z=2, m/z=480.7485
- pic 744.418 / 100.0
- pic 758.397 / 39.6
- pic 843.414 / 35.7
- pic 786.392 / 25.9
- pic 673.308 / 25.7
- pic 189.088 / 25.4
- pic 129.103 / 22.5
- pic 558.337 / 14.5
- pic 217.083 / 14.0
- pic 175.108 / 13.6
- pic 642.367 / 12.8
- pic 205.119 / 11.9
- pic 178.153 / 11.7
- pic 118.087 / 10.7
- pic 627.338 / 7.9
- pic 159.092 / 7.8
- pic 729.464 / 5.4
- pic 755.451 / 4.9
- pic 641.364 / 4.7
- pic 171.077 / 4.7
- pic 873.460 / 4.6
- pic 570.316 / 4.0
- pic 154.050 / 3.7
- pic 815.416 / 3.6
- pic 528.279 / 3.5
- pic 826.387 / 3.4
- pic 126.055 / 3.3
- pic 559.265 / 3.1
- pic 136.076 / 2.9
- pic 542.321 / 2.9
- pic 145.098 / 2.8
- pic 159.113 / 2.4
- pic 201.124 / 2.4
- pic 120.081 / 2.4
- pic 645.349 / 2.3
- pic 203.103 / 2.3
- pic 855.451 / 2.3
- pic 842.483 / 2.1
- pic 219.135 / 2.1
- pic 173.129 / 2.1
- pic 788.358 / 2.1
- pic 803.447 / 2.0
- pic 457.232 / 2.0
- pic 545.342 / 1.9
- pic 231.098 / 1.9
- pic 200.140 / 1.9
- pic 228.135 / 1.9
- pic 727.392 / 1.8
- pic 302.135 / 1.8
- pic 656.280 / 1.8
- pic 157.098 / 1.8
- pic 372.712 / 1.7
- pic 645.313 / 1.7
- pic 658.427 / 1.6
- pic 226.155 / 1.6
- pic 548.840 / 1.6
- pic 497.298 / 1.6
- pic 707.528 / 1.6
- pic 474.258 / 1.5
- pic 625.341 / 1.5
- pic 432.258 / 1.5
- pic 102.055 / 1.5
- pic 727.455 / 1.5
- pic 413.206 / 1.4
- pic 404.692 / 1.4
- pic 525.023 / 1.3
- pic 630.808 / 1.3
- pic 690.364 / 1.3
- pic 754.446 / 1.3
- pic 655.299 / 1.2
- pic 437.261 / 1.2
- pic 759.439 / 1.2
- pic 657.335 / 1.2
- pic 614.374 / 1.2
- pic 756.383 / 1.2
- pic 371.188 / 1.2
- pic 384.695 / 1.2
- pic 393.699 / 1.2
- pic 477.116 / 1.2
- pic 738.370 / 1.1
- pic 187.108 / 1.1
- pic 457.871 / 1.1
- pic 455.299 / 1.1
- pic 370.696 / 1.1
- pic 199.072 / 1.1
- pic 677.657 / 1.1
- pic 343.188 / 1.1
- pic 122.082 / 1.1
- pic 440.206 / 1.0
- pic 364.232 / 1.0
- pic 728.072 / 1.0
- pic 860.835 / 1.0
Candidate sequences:
#1 SEWRNLGV (confident)
Chemical formula: C42H65N13O13 | Explained intensity: 67% | Bonds covered: 7 of 7 | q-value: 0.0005 | Organism: Homo sapiens | Order taken from the database: none
Peak identities: 118.087: y(1); 175.108: y(2); 558.337: y(5); 744.418: y(6); 372.712: y(6)++; 873.460: y(7); 217.083: b(2); 559.265: b(4); 673.308: b(5); 786.392: b(6); 393.699: b(6)++; 843.414: b(7); 157.098: y(2)-H2O; 727.392: y(6)-NH3; 855.451: y(7)-H2O; 199.072: b(2)-H2O; 655.299: b(5)-H2O; 656.280: b(5)-NH3; 384.695: b(6)-H2O++; 826.387: b(7)-NH3; 413.206: b(7)-H2O++; 189.088: a(2); 645.313: a(5); 758.397: a(6); 815.416: a(7); 200.140: internal-NL-CO; 228.135: internal-NL; 343.188: internal-WR; 457.232: internal-WRN; 570.316: internal-WRNL; 102.055: E immonium; 159.092: W immonium

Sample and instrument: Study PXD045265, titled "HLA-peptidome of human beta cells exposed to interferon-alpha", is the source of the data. Taxon: Homo sapiens. Recorded for this sample: strain: ECN90 beta-cell line; material: pancreatic beta cells; treatment: interferon-alpha; fraction: even HPLC fractions pool. Measurement was carried out with no protease digestion. For these measurements the instrument was Q Exactive HF.